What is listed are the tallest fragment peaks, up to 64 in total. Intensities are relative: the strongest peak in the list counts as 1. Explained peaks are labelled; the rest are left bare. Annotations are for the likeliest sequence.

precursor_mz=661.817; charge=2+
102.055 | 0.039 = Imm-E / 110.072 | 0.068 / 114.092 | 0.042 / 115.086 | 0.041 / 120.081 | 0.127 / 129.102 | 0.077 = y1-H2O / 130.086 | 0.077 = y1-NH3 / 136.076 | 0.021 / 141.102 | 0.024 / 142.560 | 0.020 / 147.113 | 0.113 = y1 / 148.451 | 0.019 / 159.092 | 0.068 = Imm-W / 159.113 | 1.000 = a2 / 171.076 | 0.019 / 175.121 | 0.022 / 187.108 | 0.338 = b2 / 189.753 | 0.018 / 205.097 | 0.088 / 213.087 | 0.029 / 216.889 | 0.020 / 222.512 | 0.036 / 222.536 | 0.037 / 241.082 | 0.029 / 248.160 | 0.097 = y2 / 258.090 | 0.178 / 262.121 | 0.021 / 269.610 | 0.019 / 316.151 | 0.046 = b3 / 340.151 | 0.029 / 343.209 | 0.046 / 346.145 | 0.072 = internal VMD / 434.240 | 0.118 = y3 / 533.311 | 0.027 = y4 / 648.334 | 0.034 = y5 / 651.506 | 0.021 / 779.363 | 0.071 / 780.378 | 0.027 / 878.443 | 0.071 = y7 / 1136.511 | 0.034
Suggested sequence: SVEEVMDVWTK (99%)
Mods: none
Formula: C58H91N13O20S
Calculated monoisotopic mass: 1321.6224 Da
Matched intensity: 66%
Bond coverage: 8 of 10
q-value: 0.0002
Source protein: Aminopeptidase (SMACR_00380, A0A8S8ZP02)
Position in protein: 550-560

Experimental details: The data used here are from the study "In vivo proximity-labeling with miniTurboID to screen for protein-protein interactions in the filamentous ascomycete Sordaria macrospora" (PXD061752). Taxonomy: Sordaria macrospora. Mycelium grown 3 days in BMM, biotin pulse; lysis, Strep-Tactin affinity capture of biotinylated proteins, SDS-PAGE, in-gel trypsin digestion, C18 StageTips; nanoLC C18 on Q Exactive HF, data-dependent top10 HCD; MaxQuant LFQ. Enzymatic digestion was performed using trypsin. Instrument: Q Exactive HF. Where isotope peaks gave a fragment's charge, it was converted to its singly charged m/z.